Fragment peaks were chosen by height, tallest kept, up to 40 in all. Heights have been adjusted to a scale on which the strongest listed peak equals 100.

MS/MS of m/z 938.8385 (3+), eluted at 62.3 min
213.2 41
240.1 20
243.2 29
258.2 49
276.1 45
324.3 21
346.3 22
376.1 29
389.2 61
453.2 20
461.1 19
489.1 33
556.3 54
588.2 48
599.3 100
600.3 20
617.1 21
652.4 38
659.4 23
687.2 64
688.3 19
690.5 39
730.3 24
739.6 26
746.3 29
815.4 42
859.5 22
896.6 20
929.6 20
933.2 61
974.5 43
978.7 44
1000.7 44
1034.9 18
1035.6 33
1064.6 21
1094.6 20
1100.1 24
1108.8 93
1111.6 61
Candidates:
* KNETDVKPDYIISSLHDLFPILEK 99%
PTMs: none | Calculated mass: 2813.4851 Da | Share of listed intensity explained: 69% | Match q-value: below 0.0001 | From protein: Phosphoserine phosphatase (serB, P94512) | Position in protein: 237-260 | Residues whose order the peaks leave open: K1-N2, E3-D5, P8-I11, I12-L15, P20-I21, E23-K24
Peaks accounted for: 276.1 y2, 389.2 y3, 599.3 y5, 746.3 y6, 859.5 y7, 974.5 y8, 1111.6 y9, 556.3 y9 2+, 1000.7 y17 2+, 1064.6 y18 2+, 243.2 b2, 588.2 b5, 687.2 b6, 815.4 b7, 652.4 b11 2+, 978.7 b17 2+, 1034.9 b18 2+, 690.5 b18 3+, 1108.8 b19 2+, 739.6 b19 3+, 1094.6 y9-NH3, 659.4 a6, 600.3 y5 iso1, 688.3 b6 iso1

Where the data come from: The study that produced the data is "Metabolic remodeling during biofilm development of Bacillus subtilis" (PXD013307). Sample from Bacillus subtilis subsp. subtilis NCIB 3610 = ATCC 6051 = DSM 10. Recorded for this sample: strain: NCIB 3610; material: pellicle biofilm cells; time: 32 h. Enzymatic digestion was performed using trypsin. Fragmentation | HCD. Expect fragment mass errors of up to 0.5 m/z.